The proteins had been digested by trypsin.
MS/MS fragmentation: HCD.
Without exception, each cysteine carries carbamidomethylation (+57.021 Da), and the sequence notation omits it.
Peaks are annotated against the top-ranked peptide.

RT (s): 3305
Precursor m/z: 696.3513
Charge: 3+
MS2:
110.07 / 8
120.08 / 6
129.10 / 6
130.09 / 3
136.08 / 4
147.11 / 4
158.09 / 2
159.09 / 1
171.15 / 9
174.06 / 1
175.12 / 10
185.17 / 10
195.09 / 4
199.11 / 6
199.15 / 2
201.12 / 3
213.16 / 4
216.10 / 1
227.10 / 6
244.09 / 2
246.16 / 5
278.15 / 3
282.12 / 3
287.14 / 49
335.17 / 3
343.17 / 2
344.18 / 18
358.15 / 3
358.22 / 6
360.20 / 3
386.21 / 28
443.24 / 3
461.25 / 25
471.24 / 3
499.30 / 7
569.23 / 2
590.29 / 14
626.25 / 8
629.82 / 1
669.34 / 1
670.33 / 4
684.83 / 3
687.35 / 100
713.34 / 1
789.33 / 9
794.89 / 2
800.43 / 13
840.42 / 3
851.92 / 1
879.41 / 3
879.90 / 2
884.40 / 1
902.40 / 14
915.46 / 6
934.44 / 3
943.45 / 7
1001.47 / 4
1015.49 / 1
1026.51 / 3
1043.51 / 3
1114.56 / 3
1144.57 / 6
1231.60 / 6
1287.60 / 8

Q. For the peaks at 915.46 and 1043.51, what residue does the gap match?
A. They sit 128.05 apart, and that matches glutamine (Q) (residue mass 128.06).

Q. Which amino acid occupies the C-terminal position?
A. Arginine, i.e. R.

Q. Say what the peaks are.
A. imm(H) (110.07), imm(Y) (136.08), y1-NH3 (158.09), b1 (174.06), y1 (175.12), LV-CO internal (185.17), GH internal (195.09), PE-CO internal (199.11), LV internal (213.16), TN internal (216.10), PE internal (227.10), QD internal (244.09), y2 (246.16), GHS internal (282.12), b2 (287.14), y6-H2O²⁺ (335.17), y3-NH3 (343.17), y6²⁺ (344.18), YGH internal (358.15), a3 (358.22), y3 (360.20), b3 (386.21), y4-H2O (443.24), y4 (461.25), LYGH internal (471.24), b4 (499.30), y5 (590.29), y6-H2O (669.34), y6-NH3 (670.33), y12²⁺ (684.83), y6 (687.35), y13²⁺ (713.34), y7 (800.43), y8 (915.46), b9-H2O (1026.51), y9 (1043.51), y10 (1144.57), y11 (1231.60), b11 (1287.60)

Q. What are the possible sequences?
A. [Acetyl]-MLVLYGHSTQDLPETNAR
Est. probability: 0.99

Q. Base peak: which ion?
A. At m/z 687.35: y6, corresponding to the last 6 residues (PETNAR), charge 1+.

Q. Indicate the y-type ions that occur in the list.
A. y1, y2, y3, y4, y5, y6, y7, y8, y9, y10, y11, y12 and y13.